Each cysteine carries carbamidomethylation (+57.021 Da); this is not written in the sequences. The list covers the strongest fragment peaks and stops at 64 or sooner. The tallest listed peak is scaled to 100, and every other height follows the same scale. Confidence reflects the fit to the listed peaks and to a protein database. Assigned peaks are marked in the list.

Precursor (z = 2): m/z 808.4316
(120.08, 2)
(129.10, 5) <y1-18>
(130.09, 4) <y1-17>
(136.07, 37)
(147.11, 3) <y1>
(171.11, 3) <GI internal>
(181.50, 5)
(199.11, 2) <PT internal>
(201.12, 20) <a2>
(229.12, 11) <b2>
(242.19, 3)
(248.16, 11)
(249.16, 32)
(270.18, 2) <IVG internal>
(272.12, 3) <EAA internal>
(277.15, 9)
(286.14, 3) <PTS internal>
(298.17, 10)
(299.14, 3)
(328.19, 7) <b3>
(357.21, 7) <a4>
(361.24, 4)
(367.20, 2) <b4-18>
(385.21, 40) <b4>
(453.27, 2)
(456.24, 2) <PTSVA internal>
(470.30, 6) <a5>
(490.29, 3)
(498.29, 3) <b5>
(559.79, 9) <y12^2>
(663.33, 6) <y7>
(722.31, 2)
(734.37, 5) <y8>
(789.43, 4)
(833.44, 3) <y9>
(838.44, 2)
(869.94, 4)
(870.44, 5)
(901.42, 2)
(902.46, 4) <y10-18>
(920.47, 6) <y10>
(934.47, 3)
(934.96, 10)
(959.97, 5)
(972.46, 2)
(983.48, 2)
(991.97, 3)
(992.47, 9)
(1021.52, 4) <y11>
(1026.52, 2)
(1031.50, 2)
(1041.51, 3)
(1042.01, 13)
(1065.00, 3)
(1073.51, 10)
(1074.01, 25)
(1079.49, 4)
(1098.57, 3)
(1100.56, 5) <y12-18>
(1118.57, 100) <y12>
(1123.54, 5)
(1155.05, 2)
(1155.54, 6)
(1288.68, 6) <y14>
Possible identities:
  DIVGIPTSVASASEAAK | very high, 99%
Elemental formula: C69H118N18O26; Precursor mass error: +1.3 ppm; Precursor neutral mass: 1614.849 Da

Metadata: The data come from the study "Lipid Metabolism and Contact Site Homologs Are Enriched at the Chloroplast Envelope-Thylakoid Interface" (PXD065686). Sample species: Lathyrus oleraceus. Conditions of this sample: material: chloroplast membrane fraction; extract: sucrose gradient membrane fraction, in-gel tryptic digest. Digested with trypsin. Run on Orbitrap Eclipse.